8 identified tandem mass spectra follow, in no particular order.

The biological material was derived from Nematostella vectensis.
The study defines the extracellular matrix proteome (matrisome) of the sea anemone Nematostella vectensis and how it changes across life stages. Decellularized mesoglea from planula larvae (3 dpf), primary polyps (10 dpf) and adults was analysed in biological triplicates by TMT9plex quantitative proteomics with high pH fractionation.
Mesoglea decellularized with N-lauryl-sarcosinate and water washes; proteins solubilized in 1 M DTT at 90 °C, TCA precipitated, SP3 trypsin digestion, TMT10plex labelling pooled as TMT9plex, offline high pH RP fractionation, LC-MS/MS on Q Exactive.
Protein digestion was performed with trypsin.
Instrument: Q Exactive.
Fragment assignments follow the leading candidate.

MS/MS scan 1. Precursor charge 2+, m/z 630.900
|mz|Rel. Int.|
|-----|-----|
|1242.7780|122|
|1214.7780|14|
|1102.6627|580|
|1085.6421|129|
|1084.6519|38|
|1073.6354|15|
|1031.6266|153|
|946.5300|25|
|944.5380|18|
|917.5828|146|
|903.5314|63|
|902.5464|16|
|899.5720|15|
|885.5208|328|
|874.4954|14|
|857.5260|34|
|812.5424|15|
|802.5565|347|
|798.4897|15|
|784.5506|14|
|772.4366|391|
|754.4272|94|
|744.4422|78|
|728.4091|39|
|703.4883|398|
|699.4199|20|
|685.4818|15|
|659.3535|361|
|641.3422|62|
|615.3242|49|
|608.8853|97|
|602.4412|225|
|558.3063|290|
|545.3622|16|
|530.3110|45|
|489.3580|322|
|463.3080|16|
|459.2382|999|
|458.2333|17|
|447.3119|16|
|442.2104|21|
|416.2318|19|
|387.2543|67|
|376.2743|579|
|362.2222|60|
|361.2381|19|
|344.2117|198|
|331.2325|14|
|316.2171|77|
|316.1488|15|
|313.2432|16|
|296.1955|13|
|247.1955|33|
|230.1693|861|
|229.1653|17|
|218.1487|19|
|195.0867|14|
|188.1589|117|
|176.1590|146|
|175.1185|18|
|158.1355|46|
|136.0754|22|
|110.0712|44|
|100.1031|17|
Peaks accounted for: tag ion = 230.1693, internal-DVT = 316.1488, a1 = 316.2171, b1 = 344.2117, y1 = 376.2743, b2-NH3 = 442.2104, b2 = 459.2382, y2 = 489.3580, a3 = 530.3110, b3 = 558.3063, y3 = 602.4412, b4-H2O = 641.3422, b4 = 659.3535, y4-H2O = 685.4818, y4 = 703.4883, a5 = 744.4422, b5-H2O = 754.4272, b5 = 772.4366, y5-H2O = 784.5506, y5 = 802.5565, a6 = 857.5260, b6 = 885.5208, y6-H2O = 899.5720, y6 = 917.5828
Proposed peptide: [TMT6plex]-NDVTLLK[TMT6plex] - very high
Precursor neutral mass: 1259.785 Da

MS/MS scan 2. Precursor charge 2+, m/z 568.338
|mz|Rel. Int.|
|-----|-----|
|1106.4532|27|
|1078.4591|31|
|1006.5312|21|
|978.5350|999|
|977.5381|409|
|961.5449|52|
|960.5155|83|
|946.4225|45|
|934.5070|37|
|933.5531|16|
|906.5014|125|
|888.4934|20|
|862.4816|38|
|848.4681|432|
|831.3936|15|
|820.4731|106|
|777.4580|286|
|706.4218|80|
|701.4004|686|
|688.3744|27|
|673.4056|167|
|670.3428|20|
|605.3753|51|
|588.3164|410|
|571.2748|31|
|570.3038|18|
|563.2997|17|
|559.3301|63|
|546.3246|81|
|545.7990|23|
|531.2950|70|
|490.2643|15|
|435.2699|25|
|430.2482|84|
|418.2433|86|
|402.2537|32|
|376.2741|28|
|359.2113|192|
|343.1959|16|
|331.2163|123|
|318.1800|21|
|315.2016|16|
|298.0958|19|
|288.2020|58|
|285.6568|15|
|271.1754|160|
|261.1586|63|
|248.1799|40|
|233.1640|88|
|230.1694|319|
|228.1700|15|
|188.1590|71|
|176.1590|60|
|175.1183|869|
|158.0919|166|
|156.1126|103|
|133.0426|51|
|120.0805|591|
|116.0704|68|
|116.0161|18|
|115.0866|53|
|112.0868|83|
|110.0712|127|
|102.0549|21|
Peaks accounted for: immonium E = 102.0549, immonium R-NH3 = 112.0868, immonium F = 120.0805, y1-NH3 = 158.0919, y1 = 175.1183, tag ion = 230.1694, internal-LF-CO = 233.1640, internal-LF = 261.1586, y2-NH3 = 271.1754, y2 = 288.2020, internal-GLF = 318.1800, a1 = 331.2163, internal-ATGL = 343.1959, b1 = 359.2113, a2 = 402.2537, y3-NH3 = 418.2433, b2 = 430.2482, y3 = 435.2699, b3 = 531.2950, parent-H2O^2 = 559.3301, b4-H2O = 570.3038, b4 = 588.3164, y5 = 605.3753, a5 = 673.4056, b5 = 701.4004, y6 = 706.4218, y7 = 777.4580, a6 = 820.4731, b6 = 848.4681, a7 = 933.5531, b7 = 961.5449
Proposed peptide: [TMT6plex]-EATGLFLR - very high
Precursor neutral mass: 1134.661 Da

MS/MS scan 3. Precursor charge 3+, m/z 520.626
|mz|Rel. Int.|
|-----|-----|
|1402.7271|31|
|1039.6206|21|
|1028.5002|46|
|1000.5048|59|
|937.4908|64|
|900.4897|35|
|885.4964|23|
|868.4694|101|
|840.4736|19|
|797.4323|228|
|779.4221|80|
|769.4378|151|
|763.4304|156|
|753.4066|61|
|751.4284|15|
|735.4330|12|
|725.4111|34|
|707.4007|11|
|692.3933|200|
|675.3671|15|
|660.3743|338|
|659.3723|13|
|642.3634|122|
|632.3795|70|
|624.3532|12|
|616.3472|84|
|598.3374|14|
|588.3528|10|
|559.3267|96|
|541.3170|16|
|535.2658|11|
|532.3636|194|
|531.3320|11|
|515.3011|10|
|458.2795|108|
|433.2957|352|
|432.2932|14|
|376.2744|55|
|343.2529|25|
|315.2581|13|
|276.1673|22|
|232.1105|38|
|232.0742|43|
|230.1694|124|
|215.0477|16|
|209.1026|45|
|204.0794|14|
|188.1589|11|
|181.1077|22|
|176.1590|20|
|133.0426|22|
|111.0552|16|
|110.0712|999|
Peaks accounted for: immonium H = 110.0712, immonium C(cam) = 133.0426, internal-HA-CO = 181.1077, internal-AC[Carbamidomethyl]-CO = 204.0794, internal-HA = 209.1026, tag ion = 230.1694, internal-AC[Carbamidomethyl] = 232.0742, a1 = 315.2581, b1 = 343.2529, y1 = 376.2744, y2 = 433.2957, b2 = 458.2795, a3 = 531.3320, y3 = 532.3636, b3-H2O = 541.3170, b3 = 559.3267, a4 = 632.3795, b4-H2O = 642.3634, b4 = 660.3743, y4-NH3 = 675.3671, y4 = 692.3933, y5 = 763.4304, a5 = 769.4378, b5-H2O = 779.4221, b5 = 797.4323, a6 = 840.4736, b6 = 868.4694, y6 = 900.4897, a7 = 1000.5048, b7 = 1028.5002
Proposed peptide: [TMT6plex]-LDTTHAC[Carbamidomethyl]VGK[TMT6plex] - very high
Precursor neutral mass: 1558.856 Da

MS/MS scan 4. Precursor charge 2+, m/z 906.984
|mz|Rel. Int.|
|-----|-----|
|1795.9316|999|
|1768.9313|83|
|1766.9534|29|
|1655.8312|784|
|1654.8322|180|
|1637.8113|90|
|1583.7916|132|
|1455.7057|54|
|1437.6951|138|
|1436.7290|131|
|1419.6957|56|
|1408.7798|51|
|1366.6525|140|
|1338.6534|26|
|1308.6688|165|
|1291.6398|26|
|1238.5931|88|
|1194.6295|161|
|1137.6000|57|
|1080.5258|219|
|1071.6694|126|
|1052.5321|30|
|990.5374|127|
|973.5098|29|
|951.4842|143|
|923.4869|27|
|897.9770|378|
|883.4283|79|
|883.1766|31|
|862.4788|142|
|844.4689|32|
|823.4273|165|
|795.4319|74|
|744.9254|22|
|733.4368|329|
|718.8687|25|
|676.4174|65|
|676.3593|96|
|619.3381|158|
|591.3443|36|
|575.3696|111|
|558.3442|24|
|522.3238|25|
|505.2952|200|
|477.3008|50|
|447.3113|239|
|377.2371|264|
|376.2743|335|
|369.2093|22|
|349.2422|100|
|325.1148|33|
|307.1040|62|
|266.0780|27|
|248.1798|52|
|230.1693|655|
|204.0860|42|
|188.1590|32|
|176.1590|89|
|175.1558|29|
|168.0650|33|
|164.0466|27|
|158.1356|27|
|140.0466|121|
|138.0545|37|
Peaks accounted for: tag ion = 230.1693, a1 = 349.2422, y1 = 376.2743, b1 = 377.2371, y2 = 447.3113, a2 = 477.3008, b2 = 505.2952, y3-NH3 = 558.3442, y3 = 575.3696, a3 = 591.3443, b3 = 619.3381, b4 = 676.3593, y4 = 676.4174, y11^2 = 718.8687, y5 = 733.4368, a5 = 795.4319, b5 = 823.4273, y6-H2O = 844.4689, y6 = 862.4788, parent-H2O^2 = 897.9770, a6 = 923.4869, b6 = 951.4842, y7-NH3 = 973.5098, y7 = 990.5374, a7 = 1052.5321, b7 = 1080.5258, y8 = 1137.6000, y9 = 1194.6295, b9 = 1238.5931, y10-NH3 = 1291.6398, y10 = 1308.6688, a10 = 1338.6534, b10 = 1366.6525, y11 = 1436.7290, b11 = 1437.6951
Proposed peptide: [TMT6plex]-FQNGFQEGTQAK[TMT6plex] - very high
Precursor neutral mass: 1811.953 Da

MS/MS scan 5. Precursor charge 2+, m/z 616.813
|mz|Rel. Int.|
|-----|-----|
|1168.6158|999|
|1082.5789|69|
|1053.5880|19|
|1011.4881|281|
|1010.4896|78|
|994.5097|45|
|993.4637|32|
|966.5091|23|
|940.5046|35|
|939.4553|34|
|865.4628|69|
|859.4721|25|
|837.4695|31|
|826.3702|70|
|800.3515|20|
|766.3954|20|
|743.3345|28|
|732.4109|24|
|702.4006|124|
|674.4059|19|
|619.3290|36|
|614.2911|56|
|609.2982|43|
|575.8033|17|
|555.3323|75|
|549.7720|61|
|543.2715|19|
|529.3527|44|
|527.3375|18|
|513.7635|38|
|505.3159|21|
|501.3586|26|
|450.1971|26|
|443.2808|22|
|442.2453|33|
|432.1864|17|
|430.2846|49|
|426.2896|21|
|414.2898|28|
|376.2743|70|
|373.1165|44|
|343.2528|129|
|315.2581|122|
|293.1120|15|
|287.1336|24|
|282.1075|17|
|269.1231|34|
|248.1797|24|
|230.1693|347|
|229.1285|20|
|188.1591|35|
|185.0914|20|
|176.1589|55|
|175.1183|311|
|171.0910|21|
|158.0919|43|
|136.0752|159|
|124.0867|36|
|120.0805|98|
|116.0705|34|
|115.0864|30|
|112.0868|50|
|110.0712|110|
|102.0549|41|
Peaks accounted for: immonium E = 102.0549, immonium R-NH3 = 112.0868, immonium F = 120.0805, immonium Y = 136.0752, y1-NH3 = 158.0919, y1 = 175.1183, tag ion = 230.1693, y2-NH3 = 287.1336, a1 = 315.2581, b1 = 343.2528, b2-CH4SO = 426.2896, y3-NH3 = 450.1971, b3-CH4SO = 555.3323, y4 = 614.2911, b3 = 619.3290, b4-CH4SO = 702.4006, y5 = 743.3345, b4 = 766.3954, y6-CH4SO = 826.3702, b5-CH4SO = 865.4628, b6-CH4SO = 994.5097
Proposed peptide: [TMT6plex]-LM[Oxidation]EFYER - very high
Precursor neutral mass: 1231.611 Da

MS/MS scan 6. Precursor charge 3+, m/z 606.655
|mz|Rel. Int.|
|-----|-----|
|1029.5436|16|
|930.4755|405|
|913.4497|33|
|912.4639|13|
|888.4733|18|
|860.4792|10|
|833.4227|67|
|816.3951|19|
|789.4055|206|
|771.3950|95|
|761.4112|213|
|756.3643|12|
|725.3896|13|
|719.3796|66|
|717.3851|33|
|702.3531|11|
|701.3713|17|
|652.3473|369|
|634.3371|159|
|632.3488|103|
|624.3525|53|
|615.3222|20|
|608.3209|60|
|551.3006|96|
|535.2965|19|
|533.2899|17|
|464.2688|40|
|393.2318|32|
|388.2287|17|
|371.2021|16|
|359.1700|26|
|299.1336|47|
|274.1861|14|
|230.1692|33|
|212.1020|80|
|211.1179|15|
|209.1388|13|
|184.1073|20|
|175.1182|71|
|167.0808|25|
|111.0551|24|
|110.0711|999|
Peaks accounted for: immonium H = 110.0711, y1 = 175.1182, internal-PN-CO = 184.1073, internal-PN = 212.1020, tag ion = 230.1692, y2 = 274.1861, internal-PNS = 299.1336, internal-PFN = 359.1700, y3-NH3 = 371.2021, y3 = 388.2287, b1 = 393.2318, b2 = 464.2688, b3-H2O = 533.2899, y4 = 535.2965, b3 = 551.3006, y5-NH3 = 615.3222, a4 = 624.3525, y5 = 632.3488, b4 = 652.3473, y6-H2O = 701.3713, y6-NH3 = 702.3531, y6 = 719.3796, a5 = 761.4112, b5-H2O = 771.3950, b5 = 789.4055, y7-NH3 = 816.3951, y7 = 833.4227, a6 = 860.4792, b6 = 888.4733, y8-H2O = 912.4639, y8-NH3 = 913.4497, y8 = 930.4755, y9 = 1029.5436
Proposed peptide: [TMT6plex]-YASTHVPNSPFNVR - very high
Precursor neutral mass: 1816.943 Da

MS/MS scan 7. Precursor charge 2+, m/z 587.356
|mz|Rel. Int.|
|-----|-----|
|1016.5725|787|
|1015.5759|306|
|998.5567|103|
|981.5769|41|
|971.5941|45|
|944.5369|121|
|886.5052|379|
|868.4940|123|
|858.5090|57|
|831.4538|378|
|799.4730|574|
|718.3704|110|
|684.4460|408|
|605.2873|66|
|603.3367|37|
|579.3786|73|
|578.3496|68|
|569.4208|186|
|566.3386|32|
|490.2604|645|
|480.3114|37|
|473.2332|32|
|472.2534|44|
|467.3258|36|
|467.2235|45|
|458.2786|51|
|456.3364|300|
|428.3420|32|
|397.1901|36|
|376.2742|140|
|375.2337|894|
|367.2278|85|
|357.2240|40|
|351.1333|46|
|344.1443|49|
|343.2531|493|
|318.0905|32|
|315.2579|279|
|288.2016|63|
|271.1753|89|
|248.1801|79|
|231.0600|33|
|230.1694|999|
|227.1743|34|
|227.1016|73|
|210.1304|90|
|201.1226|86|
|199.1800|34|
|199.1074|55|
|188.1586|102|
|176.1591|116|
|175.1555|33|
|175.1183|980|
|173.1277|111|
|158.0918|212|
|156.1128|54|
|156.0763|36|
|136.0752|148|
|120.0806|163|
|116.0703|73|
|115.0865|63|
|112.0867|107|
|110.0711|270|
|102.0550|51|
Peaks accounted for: immonium R-NH3 = 112.0867, y1-NH3 = 158.0918, internal-SI-CO = 173.1277, y1 = 175.1183, internal-LL-CO = 199.1800, internal-SI = 201.1226, internal-LL = 227.1743, tag ion = 230.1694, internal-DD = 231.0600, y2-NH3 = 271.1753, y2 = 288.2016, a1 = 315.2579, internal-DDS = 318.0905, b1 = 343.2531, internal-LDD = 344.1443, y3-H2O = 357.2240, y3 = 375.2337, a2 = 428.3420, b2 = 456.3364, y4-H2O = 472.2534, y4-NH3 = 473.2332, y4 = 490.2604, b3 = 569.4208, parent-H2O^2 = 578.3496, y5 = 605.2873, b4 = 684.4460, y6 = 718.3704, b5 = 799.4730, y7 = 831.4538, a6 = 858.5090, b6-H2O = 868.4940, b6 = 886.5052, b7-H2O = 981.5769
Proposed peptide: [TMT6plex]-ILLDDSIR - very high
Precursor neutral mass: 1172.697 Da

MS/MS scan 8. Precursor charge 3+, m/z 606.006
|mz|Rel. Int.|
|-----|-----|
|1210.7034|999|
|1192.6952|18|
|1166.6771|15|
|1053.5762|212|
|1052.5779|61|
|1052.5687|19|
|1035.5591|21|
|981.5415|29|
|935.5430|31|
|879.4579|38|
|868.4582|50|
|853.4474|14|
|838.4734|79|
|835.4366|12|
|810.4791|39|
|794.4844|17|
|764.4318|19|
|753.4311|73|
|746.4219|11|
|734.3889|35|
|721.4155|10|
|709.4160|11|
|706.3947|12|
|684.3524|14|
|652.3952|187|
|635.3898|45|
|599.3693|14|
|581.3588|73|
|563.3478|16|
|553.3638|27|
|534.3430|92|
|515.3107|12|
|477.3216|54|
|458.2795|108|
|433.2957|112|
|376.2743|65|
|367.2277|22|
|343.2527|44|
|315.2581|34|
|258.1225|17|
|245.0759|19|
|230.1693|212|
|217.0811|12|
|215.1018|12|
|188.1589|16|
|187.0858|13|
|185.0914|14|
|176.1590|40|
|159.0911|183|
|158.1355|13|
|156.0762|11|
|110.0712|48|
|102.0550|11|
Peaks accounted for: immonium E = 102.0550, immonium H = 110.0712, immonium W = 159.0911, tag ion = 230.1693, b1 = 367.2277, y1 = 376.2743, y2 = 433.2957, y3 = 534.3430, a3 = 553.3638, b3-H2O = 563.3478, b3 = 581.3588, y4 = 635.3898, b4 = 652.3952, y5-H2O = 746.4219, y5 = 764.4318, a5 = 810.4791, b5 = 838.4734, y6 = 879.4579, b7 = 1052.5687
Proposed peptide: [TMT6plex]-HTLAWVDETTGK[TMT6plex] - very high
Precursor neutral mass: 1814.996 Da